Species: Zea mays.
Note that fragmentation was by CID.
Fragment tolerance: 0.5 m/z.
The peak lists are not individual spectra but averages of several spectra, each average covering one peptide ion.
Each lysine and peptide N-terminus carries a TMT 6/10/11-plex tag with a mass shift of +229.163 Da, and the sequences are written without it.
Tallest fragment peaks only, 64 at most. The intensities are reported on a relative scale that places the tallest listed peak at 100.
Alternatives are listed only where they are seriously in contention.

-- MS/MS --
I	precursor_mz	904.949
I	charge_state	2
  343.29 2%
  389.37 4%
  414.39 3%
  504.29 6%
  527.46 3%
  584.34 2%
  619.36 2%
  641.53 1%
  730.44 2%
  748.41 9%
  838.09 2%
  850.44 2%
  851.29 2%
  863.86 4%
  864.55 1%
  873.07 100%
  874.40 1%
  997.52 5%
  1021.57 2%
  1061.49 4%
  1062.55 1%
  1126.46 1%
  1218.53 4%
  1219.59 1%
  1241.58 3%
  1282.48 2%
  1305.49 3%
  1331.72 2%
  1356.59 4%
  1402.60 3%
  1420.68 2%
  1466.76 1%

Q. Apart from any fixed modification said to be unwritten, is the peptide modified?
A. Yes: oxidation on M6.

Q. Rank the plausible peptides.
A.
- LALGGM[Oxidation]GTDEDDLTR [99%]

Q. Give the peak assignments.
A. b1 at 343.29 | y3 at 389.37 | b2 at 414.39 | y4 at 504.29 | b3 at 527.46 | y5 at 619.36 | y6 at 748.41 | b9 at 1061.49 | b9 iso1 at 1062.55 | b11 at 1305.49 | b12-18 at 1402.60 | b12 at 1420.68

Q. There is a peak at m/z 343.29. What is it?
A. Ion b1 is the peak at m/z 343.29: the first residue (L), charge 1+.